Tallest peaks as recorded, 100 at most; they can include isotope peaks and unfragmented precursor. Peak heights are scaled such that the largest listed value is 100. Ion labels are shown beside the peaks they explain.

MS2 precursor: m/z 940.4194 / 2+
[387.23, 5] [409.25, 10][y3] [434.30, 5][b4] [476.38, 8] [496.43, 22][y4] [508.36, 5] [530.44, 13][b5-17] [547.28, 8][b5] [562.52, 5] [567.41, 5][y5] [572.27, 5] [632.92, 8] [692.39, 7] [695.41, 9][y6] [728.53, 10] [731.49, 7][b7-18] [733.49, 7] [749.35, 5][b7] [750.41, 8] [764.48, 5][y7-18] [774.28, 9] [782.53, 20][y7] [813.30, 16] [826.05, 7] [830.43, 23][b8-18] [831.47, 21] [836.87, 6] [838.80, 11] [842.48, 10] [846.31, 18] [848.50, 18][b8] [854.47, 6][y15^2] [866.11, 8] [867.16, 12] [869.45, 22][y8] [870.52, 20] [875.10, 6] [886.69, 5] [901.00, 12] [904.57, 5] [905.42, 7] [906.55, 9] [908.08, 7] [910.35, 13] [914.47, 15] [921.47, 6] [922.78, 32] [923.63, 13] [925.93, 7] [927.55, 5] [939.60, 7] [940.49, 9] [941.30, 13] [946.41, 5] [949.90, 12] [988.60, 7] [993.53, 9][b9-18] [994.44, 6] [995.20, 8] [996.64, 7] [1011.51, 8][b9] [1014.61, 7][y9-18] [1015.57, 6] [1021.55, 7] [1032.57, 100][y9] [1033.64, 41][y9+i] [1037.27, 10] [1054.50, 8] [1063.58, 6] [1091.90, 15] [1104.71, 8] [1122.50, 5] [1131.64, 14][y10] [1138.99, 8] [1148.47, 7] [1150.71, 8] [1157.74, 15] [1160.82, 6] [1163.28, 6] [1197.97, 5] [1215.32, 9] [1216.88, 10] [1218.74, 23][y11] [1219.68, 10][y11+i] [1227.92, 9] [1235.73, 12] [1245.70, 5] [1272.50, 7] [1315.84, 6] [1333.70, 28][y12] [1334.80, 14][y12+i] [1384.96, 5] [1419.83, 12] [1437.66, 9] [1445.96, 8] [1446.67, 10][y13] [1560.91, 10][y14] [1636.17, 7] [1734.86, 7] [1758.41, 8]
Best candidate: DGFNLDSVYSSQASFDK, probability 99%
PTMs: none; Formula: C82H118N20O31; Calculated monoisotopic mass: 1878.8272 Da; Error: -1.6 ppm; Intensity explained: 41%; Bond coverage: 13 of 16; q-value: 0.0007; Precursor neutral mass: 1878.824 Da; Residues the ladder does not order: D1-G2, F15-K17

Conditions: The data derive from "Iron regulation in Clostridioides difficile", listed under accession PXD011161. The analysed material came from Clostridioides difficile 050-P50-2011. Recorded for this sample: material: cells (cytoplasmic proteome); genotype: wild type; treatment: high iron; dose: 15 µM iron; time: exponential growth phase; medium: Clostridium difficile minimal medium (CDMM). For digestion, trypsin was used. How were the spectra acquired? On LTQ Orbitrap Elite, using CID. Fragment m/z values are accurate only to about 0.5.